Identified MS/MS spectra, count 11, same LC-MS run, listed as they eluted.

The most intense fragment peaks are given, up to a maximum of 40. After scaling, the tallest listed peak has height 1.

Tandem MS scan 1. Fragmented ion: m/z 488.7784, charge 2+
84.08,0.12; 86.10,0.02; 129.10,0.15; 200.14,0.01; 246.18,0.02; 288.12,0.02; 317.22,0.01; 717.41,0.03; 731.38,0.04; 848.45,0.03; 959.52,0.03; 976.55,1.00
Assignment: KMSAELAKV
Match probability: 90%
Other contenders: none
Monoisotopic mass: 975.5423 Da; Error: -0.1 ppm; Intensity explained: 85%; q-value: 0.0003; Protein: La-related protein 1 (LARP1, Q6PKG0)
Explained peaks:
84.08,0.12 [immonium K-NH3]; 86.10,0.02 [immonium L/I]; 129.10,0.15 [none]; 200.14,0.01 [none]; 246.18,0.02 [y2]; 288.12,0.02 [none]; 317.22,0.01 [y3]; 717.41,0.03 [y7]; 731.38,0.04 [b7]; 848.45,0.03 [y8]; 959.52,0.03 [none]; 976.55,1.00 [precursor]

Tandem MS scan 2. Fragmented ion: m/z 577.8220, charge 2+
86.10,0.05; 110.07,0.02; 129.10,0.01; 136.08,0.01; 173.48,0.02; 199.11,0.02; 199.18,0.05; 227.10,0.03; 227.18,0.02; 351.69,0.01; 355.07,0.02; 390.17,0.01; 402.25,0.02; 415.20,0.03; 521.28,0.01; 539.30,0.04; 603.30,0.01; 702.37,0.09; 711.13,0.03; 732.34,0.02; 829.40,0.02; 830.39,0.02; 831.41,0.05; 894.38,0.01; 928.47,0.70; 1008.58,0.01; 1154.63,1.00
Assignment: LLPEYHQRV
Match probability: 99%
Other contenders: none
Monoisotopic mass: 1153.6244 Da; Error: +4.4 ppm; Intensity explained: 91%; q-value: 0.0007; Protein: Superkiller complex protein 2 (SKIC2, Q15477)
Explained peaks:
86.10,0.05 [immonium L/I]; 110.07,0.02 [immonium H]; 129.10,0.01 [none]; 136.08,0.01 [immonium Y]; 173.48,0.02 [none]; 199.11,0.02 [int. PE-CO]; 199.18,0.05 [a2]; 227.10,0.03 [int. PE]; 227.18,0.02 [b2]; 351.69,0.01 [y5^2]; 355.07,0.02 [none]; 390.17,0.01 [int. PEY]; 402.25,0.02 [y3]; 415.20,0.03 [none]; 521.28,0.01 [y8^2]; 539.30,0.04 [y4]; 603.30,0.01 [none]; 702.37,0.09 [y5]; 711.13,0.03 [none]; 732.34,0.02 [none]; 829.40,0.02 [none]; 830.39,0.02 [none]; 831.41,0.05 [y6]; 894.38,0.01 [none]; 928.47,0.70 [y7]; 1008.58,0.01 [none]; 1154.63,1.00 [precursor]

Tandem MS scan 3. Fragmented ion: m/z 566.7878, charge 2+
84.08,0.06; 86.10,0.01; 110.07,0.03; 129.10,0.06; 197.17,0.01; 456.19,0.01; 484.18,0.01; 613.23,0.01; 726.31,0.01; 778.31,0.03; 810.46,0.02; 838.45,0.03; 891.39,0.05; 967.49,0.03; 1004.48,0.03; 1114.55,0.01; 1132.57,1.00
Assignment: KLISSDGHEF
Match probability: 90%
Other contenders: none
Monoisotopic mass: 1131.5560 Da; Error: +4.4 ppm; Intensity explained: 90%; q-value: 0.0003; Protein: Elongin-C (ELOC, Q15369)
Explained peaks:
84.08,0.06 [immonium K-NH3]; 86.10,0.01 [immonium L/I]; 110.07,0.03 [immonium H]; 129.10,0.06 [none]; 197.17,0.01 [none]; 456.19,0.01 [none]; 484.18,0.01 [none]; 613.23,0.01 [none]; 726.31,0.01 [none]; 778.31,0.03 [y7]; 810.46,0.02 [a8]; 838.45,0.03 [b8]; 891.39,0.05 [y8]; 967.49,0.03 [b9]; 1004.48,0.03 [y9]; 1114.55,0.01 [none]; 1132.57,1.00 [precursor]

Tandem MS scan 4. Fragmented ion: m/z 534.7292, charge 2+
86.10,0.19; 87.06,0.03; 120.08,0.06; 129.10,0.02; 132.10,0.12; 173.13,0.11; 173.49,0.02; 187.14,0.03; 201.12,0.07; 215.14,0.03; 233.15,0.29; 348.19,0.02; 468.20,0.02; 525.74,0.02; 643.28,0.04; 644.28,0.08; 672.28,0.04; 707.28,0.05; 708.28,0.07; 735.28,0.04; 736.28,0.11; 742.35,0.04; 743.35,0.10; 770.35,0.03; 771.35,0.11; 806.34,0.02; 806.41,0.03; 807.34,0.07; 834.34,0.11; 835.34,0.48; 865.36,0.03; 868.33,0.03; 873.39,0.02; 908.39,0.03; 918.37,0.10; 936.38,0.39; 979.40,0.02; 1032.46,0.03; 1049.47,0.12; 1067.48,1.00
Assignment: SLFSGDEENA
Match probability: 90%
Other contenders: none
Monoisotopic mass: 1067.4407 Da; Error: +2.9 ppm; Intensity explained: 13%; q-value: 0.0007; Protein: Programmed cell death protein 4 (PDCD4, Q53EL6)
Explained peaks:
86.10,0.19 [immonium L/I]; 87.06,0.03 [immonium N]; 120.08,0.06 [immonium F]; 129.10,0.02 [none]; 132.10,0.12 [none]; 173.13,0.11 [a2]; 173.49,0.02 [none]; 187.14,0.03 [none]; 201.12,0.07 [b2]; 215.14,0.03 [none]; 233.15,0.29 [none]; 348.19,0.02 [b3]; 468.20,0.02 [none]; 525.74,0.02 [none]; 643.28,0.04 [none]; 644.28,0.08 [none]; 672.28,0.04 [none]; 707.28,0.05 [none]; 708.28,0.07 [none]; 735.28,0.04 [none]; 736.28,0.11 [none]; 742.35,0.04 [none]; 743.35,0.10 [none]; 770.35,0.03 [none]; 771.35,0.11 [none]; 806.34,0.02 [none]; 806.41,0.03 [none]; 807.34,0.07 [none]; 834.34,0.11 [none]; 835.34,0.48 [none]; 865.36,0.03 [b8]; 868.33,0.03 [y8]; 873.39,0.02 [none]; 908.39,0.03 [none]; 918.37,0.10 [none]; 936.38,0.39 [none]; 979.40,0.02 [b9]; 1032.46,0.03 [none]; 1049.47,0.12 [none]; 1067.48,1.00 [none]

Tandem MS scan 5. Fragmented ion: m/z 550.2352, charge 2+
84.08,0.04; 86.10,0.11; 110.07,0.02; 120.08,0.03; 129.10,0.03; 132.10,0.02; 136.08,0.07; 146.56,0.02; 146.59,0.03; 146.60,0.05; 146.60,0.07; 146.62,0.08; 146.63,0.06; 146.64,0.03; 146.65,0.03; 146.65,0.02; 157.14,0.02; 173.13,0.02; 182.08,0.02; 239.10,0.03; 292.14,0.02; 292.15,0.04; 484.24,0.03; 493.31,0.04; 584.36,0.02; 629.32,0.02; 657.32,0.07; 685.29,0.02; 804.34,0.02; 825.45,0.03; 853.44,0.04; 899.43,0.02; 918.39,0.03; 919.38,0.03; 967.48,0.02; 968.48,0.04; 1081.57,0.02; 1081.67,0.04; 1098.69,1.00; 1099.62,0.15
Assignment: ALDDPYENY
Match probability: 90%
Other contenders: none
Monoisotopic mass: 1098.4506 Da; Error: +4.8 ppm; Intensity explained: 11%; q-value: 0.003; Protein: Calcium homeostasis endoplasmic reticulum protein (CHERP, Q8IWX8)
Explained peaks:
84.08,0.04 [none]; 86.10,0.11 [immonium L/I]; 110.07,0.02 [none]; 120.08,0.03 [none]; 129.10,0.03 [none]; 132.10,0.02 [none]; 136.08,0.07 [immonium Y]; 146.56,0.02 [none]; 146.59,0.03 [none]; 146.60,0.05 [none]; 146.60,0.07 [none]; 146.62,0.08 [none]; 146.63,0.06 [none]; 146.64,0.03 [none]; 146.65,0.03 [none]; 146.65,0.02 [none]; 157.14,0.02 [a2]; 173.13,0.02 [none]; 182.08,0.02 [y1]; 239.10,0.03 [none]; 292.14,0.02 [none]; 292.15,0.04 [none]; 484.24,0.03 [none]; 493.31,0.04 [none]; 584.36,0.02 [none]; 629.32,0.02 [none]; 657.32,0.07 [none]; 685.29,0.02 [y5]; 804.34,0.02 [b7]; 825.45,0.03 [none]; 853.44,0.04 [none]; 899.43,0.02 [none]; 918.39,0.03 [b8]; 919.38,0.03 [none]; 967.48,0.02 [none]; 968.48,0.04 [none]; 1081.57,0.02 [none]; 1081.67,0.04 [none]; 1098.69,1.00 [none]; 1099.62,0.15 [none]

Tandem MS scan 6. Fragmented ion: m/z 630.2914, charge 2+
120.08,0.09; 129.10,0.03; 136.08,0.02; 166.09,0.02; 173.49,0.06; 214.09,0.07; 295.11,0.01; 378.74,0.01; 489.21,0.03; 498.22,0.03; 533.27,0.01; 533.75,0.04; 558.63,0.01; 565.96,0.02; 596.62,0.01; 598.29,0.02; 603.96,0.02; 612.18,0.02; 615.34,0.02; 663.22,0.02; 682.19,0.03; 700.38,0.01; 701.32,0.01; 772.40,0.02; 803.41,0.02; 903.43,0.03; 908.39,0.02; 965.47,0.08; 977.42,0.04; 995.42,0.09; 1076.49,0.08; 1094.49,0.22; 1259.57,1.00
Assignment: FM[+15.9949]IDRDNSVF
Match probability: 90%
Other contenders: none
Monoisotopic mass: 1258.5652 Da; Error: +2.4 ppm; Intensity explained: 78%; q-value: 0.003; Protein: mRNA-capping enzyme (RNGTT, O60942)
Explained peaks:
120.08,0.09 [immonium F]; 129.10,0.03 [none]; 136.08,0.02 [none]; 166.09,0.02 [y1]; 173.49,0.06 [none]; 214.09,0.07 [none]; 295.11,0.01 [b2]; 378.74,0.01 [none]; 489.21,0.03 [b8-H2O^2]; 498.22,0.03 [b8^2]; 533.27,0.01 [none]; 533.75,0.04 [none]; 558.63,0.01 [none]; 565.96,0.02 [none]; 596.62,0.01 [none]; 598.29,0.02 [precursor-CH4SO^2]; 603.96,0.02 [none]; 612.18,0.02 [none]; 615.34,0.02 [none]; 663.22,0.02 [none]; 682.19,0.03 [none]; 700.38,0.01 [none]; 701.32,0.01 [none]; 772.40,0.02 [none]; 803.41,0.02 [none]; 903.43,0.03 [none]; 908.39,0.02 [b7]; 965.47,0.08 [y8]; 977.42,0.04 [b8-H2O]; 995.42,0.09 [b8]; 1076.49,0.08 [b9-H2O]; 1094.49,0.22 [b9]; 1259.57,1.00 [precursor]

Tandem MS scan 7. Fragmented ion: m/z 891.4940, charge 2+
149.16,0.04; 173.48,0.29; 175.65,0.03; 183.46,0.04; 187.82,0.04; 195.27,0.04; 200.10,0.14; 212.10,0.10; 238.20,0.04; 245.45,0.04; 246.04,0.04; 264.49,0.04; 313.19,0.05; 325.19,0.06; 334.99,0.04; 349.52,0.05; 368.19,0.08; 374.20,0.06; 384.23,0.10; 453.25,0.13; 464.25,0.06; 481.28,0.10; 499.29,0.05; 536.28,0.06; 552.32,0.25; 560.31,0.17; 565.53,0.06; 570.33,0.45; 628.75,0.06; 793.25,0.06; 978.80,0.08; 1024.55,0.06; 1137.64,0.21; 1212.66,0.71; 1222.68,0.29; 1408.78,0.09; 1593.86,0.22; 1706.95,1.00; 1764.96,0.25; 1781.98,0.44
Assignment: AQLASVPNLQTVSVANLG
Match probability: 90%
Other contenders: none
Monoisotopic mass: 1780.9683 Da; Error: +2.9 ppm; Intensity explained: 70%; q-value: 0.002; Protein: Transcription factor Sp4 (SP4, Q02446)
Explained peaks:
149.16,0.04 [none]; 173.48,0.29 [none]; 175.65,0.03 [none]; 183.46,0.04 [none]; 187.82,0.04 [none]; 195.27,0.04 [none]; 200.10,0.14 [b2]; 212.10,0.10 [int. PN]; 238.20,0.04 [none]; 245.45,0.04 [none]; 246.04,0.04 [none]; 264.49,0.04 [none]; 313.19,0.05 [b3]; 325.19,0.06 [int. PNL]; 334.99,0.04 [none]; 349.52,0.05 [none]; 368.19,0.08 [none]; 374.20,0.06 [y4]; 384.23,0.10 [b4]; 453.25,0.13 [b5-H2O]; 464.25,0.06 [none]; 481.28,0.10 [none]; 499.29,0.05 [none]; 536.28,0.06 [none]; 552.32,0.25 [b6-H2O]; 560.31,0.17 [y6]; 565.53,0.06 [none]; 570.33,0.45 [b6]; 628.75,0.06 [none]; 793.25,0.06 [none]; 978.80,0.08 [none]; 1024.55,0.06 [none]; 1137.64,0.21 [none]; 1212.66,0.71 [y12]; 1222.68,0.29 [b12]; 1408.78,0.09 [b14]; 1593.86,0.22 [b16]; 1706.95,1.00 [b17]; 1764.96,0.25 [none]; 1781.98,0.44 [precursor]

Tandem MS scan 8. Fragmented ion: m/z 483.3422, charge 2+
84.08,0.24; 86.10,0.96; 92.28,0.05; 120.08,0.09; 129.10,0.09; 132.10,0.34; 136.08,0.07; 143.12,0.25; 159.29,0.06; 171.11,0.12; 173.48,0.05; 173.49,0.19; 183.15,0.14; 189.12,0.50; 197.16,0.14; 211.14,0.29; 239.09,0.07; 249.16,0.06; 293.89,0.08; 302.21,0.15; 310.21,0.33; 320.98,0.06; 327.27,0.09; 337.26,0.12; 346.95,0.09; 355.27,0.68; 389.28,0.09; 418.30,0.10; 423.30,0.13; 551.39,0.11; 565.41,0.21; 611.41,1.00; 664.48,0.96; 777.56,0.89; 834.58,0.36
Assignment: KLIPLVLGL
Match probability: 99%
Other contenders: none
Monoisotopic mass: 964.6685 Da; Error: +1.4 ppm; Intensity explained: 83%; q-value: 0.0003; Protein: Importin-13 (IPO13, O94829)
Explained peaks:
84.08,0.24 [immonium K-NH3]; 86.10,0.96 [immonium L/I]; 92.28,0.05 [none]; 120.08,0.09 [none]; 129.10,0.09 [none]; 132.10,0.34 [y1]; 136.08,0.07 [none]; 143.12,0.25 [none]; 159.29,0.06 [none]; 171.11,0.12 [y2-H2O]; 173.48,0.05 [none]; 173.49,0.19 [none]; 183.15,0.14 [int. IP-CO]; 189.12,0.50 [y2]; 197.16,0.14 [none]; 211.14,0.29 [int. IP]; 239.09,0.07 [none]; 249.16,0.06 [none]; 293.89,0.08 [none]; 302.21,0.15 [y3]; 310.21,0.33 [int. PLV]; 320.98,0.06 [none]; 327.27,0.09 [a3]; 337.26,0.12 [b3-H2O]; 346.95,0.09 [none]; 355.27,0.68 [b3]; 389.28,0.09 [b7^2]; 418.30,0.10 [none]; 423.30,0.13 [int. IPLV]; 551.39,0.11 [none]; 565.41,0.21 [b5]; 611.41,1.00 [y6]; 664.48,0.96 [b6]; 777.56,0.89 [b7]; 834.58,0.36 [b8]

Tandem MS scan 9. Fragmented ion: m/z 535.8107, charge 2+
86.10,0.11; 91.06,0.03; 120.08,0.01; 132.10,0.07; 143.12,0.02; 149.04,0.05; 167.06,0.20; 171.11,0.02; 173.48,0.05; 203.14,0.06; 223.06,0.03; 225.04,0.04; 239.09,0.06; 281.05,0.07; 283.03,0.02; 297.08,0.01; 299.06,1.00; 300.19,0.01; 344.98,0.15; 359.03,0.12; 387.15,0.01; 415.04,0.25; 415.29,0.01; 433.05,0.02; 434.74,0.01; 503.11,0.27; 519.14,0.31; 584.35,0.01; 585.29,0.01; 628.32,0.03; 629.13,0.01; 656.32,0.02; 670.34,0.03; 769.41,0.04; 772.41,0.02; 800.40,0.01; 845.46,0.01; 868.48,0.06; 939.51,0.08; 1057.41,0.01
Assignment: GLVDAEALVAL
Match probability: 90%
Other contenders: none
Monoisotopic mass: 1069.6019 Da; Error: +4.6 ppm; Intensity explained: 15%; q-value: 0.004; Protein: NADH-ubiquinone oxidoreductase 75 kDa subunit, mitochondrial (NDUFS1, P28331)
Explained peaks:
86.10,0.11 [immonium L/I]; 91.06,0.03 [none]; 120.08,0.01 [none]; 132.10,0.07 [y1]; 143.12,0.02 [a2]; 149.04,0.05 [none]; 167.06,0.20 [none]; 171.11,0.02 [b2]; 173.48,0.05 [none]; 203.14,0.06 [y2]; 223.06,0.03 [none]; 225.04,0.04 [none]; 239.09,0.06 [none]; 281.05,0.07 [none]; 283.03,0.02 [none]; 297.08,0.01 [none]; 299.06,1.00 [none]; 300.19,0.01 [none]; 344.98,0.15 [none]; 359.03,0.12 [none]; 387.15,0.01 [none]; 415.04,0.25 [none]; 415.29,0.01 [y4]; 433.05,0.02 [none]; 434.74,0.01 [none]; 503.11,0.27 [none]; 519.14,0.31 [none]; 584.35,0.01 [none]; 585.29,0.01 [b6]; 628.32,0.03 [none]; 629.13,0.01 [none]; 656.32,0.02 [b7]; 670.34,0.03 [none]; 769.41,0.04 [b8]; 772.41,0.02 [none]; 800.40,0.01 [none]; 845.46,0.01 [none]; 868.48,0.06 [b9]; 939.51,0.08 [b10]; 1057.41,0.01 [none]

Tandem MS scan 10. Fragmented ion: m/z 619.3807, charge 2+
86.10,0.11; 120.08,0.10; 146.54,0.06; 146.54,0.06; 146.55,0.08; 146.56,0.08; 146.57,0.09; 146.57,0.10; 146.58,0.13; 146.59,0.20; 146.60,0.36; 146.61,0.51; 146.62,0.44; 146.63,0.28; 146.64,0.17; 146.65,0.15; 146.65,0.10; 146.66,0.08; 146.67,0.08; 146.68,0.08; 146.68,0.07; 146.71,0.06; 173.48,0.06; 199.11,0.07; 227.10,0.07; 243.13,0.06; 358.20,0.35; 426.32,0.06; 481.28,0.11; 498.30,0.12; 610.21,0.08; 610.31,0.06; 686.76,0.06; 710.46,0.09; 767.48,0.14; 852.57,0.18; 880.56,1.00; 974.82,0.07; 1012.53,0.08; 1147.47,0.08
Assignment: RLLDVIGLPEL
Match probability: 90%
Other contenders: none
Monoisotopic mass: 1236.7442 Da; Error: +2.2 ppm; Intensity explained: 35%; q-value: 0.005; Protein: Nuclear pore complex protein Nup160 (NUP160, Q12769)
Explained peaks:
86.10,0.11 [immonium L/I]; 120.08,0.10 [none]; 146.54,0.06 [none]; 146.54,0.06 [none]; 146.55,0.08 [none]; 146.56,0.08 [none]; 146.57,0.09 [none]; 146.57,0.10 [none]; 146.58,0.13 [none]; 146.59,0.20 [none]; 146.60,0.36 [none]; 146.61,0.51 [none]; 146.62,0.44 [none]; 146.63,0.28 [none]; 146.64,0.17 [none]; 146.65,0.15 [none]; 146.65,0.10 [none]; 146.66,0.08 [none]; 146.67,0.08 [none]; 146.68,0.08 [none]; 146.68,0.07 [none]; 146.71,0.06 [none]; 173.48,0.06 [none]; 199.11,0.07 [none]; 227.10,0.07 [none]; 243.13,0.06 [y2-H2O]; 358.20,0.35 [y3]; 426.32,0.06 [none]; 481.28,0.11 [b4-NH3]; 498.30,0.12 [b4]; 610.21,0.08 [none]; 610.31,0.06 [none]; 686.76,0.06 [none]; 710.46,0.09 [b6]; 767.48,0.14 [b7]; 852.57,0.18 [a8]; 880.56,1.00 [b8]; 974.82,0.07 [none]; 1012.53,0.08 [none]; 1147.47,0.08 [none]

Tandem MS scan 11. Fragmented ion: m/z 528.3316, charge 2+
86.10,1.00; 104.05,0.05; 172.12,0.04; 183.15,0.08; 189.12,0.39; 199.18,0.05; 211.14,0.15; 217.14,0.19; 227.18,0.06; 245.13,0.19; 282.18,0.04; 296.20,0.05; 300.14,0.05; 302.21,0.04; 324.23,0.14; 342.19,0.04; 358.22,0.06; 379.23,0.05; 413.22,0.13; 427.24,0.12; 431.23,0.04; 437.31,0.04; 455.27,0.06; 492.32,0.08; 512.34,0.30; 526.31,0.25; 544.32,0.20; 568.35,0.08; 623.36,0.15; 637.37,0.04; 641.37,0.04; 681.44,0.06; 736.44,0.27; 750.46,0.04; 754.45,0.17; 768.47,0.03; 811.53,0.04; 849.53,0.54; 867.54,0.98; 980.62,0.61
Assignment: MLLSVPLLLG
Match probability: 99%
Other contenders: none
Monoisotopic mass: 1054.6460 Da; Error: +2.5 ppm; Intensity explained: 88%; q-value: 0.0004; Protein: Calreticulin (CALR, P27797)
Explained peaks:
86.10,1.00 [immonium L/I]; 104.05,0.05 [immonium M]; 172.12,0.04 [none]; 183.15,0.08 [int. PL-CO]; 189.12,0.39 [y2]; 199.18,0.05 [int. LL-CO]; 211.14,0.15 [int. PL]; 217.14,0.19 [a2]; 227.18,0.06 [int. LL]; 245.13,0.19 [b2]; 282.18,0.04 [none]; 296.20,0.05 [none]; 300.14,0.05 [none]; 302.21,0.04 [y3]; 324.23,0.14 [int. PLL]; 342.19,0.04 [none]; 358.22,0.06 [b3]; 379.23,0.05 [none]; 413.22,0.13 [none]; 427.24,0.12 [b4-H2O]; 431.23,0.04 [none]; 437.31,0.04 [int. PLLL]; 455.27,0.06 [none]; 492.32,0.08 [none]; 512.34,0.30 [y5]; 526.31,0.25 [b5-H2O]; 544.32,0.20 [b5]; 568.35,0.08 [none]; 623.36,0.15 [b6-H2O]; 637.37,0.04 [none]; 641.37,0.04 [b6]; 681.44,0.06 [none]; 736.44,0.27 [b7-H2O]; 750.46,0.04 [none]; 754.45,0.17 [b7]; 768.47,0.03 [none]; 811.53,0.04 [y8]; 849.53,0.54 [b8-H2O]; 867.54,0.98 [b8]; 980.62,0.61 [b9]

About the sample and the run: The biological source of the sample is Homo sapiens. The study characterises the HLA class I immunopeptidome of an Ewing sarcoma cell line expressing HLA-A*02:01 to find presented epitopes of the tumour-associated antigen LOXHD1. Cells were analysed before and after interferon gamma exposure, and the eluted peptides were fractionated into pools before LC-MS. Sample preparation did not include digestion with a protease. Which instrument? Orbitrap Fusion.